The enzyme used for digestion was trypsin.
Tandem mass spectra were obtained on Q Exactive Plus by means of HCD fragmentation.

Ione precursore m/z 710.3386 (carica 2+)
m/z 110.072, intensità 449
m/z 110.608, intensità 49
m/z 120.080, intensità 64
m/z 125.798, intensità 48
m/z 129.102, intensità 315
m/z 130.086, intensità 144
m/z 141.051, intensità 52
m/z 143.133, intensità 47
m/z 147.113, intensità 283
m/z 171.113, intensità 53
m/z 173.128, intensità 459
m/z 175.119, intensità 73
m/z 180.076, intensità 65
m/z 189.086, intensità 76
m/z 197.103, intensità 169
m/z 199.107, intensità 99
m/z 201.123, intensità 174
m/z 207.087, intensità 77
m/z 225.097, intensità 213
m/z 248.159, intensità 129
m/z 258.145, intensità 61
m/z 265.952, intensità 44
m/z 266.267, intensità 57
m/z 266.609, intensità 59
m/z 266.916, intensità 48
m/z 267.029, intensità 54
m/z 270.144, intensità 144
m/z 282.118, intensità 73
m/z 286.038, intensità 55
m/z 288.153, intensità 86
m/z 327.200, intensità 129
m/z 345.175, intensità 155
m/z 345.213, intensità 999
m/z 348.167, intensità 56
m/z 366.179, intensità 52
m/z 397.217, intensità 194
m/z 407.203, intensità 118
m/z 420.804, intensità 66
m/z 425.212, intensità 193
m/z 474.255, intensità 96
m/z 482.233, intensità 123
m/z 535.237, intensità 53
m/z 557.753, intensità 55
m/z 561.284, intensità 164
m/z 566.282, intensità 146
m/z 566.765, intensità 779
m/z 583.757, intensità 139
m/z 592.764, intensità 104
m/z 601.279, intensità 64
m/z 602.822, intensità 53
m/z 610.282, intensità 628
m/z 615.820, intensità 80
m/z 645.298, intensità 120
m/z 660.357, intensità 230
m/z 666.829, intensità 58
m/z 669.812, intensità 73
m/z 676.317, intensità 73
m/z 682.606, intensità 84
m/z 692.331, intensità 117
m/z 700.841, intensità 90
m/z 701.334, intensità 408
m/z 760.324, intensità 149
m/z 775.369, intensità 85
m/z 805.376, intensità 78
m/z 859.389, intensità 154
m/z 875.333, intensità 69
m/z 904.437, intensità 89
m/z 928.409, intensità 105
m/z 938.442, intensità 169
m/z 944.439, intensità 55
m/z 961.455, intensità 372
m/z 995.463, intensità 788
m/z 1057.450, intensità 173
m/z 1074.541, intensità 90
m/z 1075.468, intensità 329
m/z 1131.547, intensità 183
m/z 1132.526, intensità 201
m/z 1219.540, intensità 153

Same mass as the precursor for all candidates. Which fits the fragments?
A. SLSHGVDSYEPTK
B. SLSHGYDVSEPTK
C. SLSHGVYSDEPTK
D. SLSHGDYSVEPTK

Select B (SLSHGYDVSEPTK). b and y ions matched to peaks: 16 for A, 21 for B, 17 for C and 18 for D.

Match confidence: 99%
Peak identities: y1 at 147.11 | y2 at 248.16 | y3 at 345.21 | y4 at 474.26 | y5 at 561.28 | y6 at 660.36 | y8 at 938.44 | y9 at 995.46 | y10 at 1132.53 | y10++ at 566.77 | y11 at 1219.54 | y11++ at 610.28 | y12++ at 666.83 | b2 at 201.12 | b3 at 288.15 | b4 at 425.21 | b5 at 482.23 | b6 at 645.30 | b7 at 760.32 | b8 at 859.39 | b10 at 1075.47 | y1-H2O at 129.10 | y1-NH3 at 130.09 | y3-H2O at 327.20 | y10-H2O++ at 557.75 | y11-H2O++ at 601.28 | b3-H2O at 270.14 | b4-H2O at 407.20 | b9-H2O at 928.41 | b10-H2O at 1057.45 | a2 at 173.13 | a4 at 397.22 | parent-H2O++ at 701.33 | PT-CO internal at 171.11 | SH-CO internal at 197.10 | PT internal at 199.11 | SH-H2O internal at 207.09 | SH internal at 225.10 | SHG internal at 282.12 | H immonium at 110.07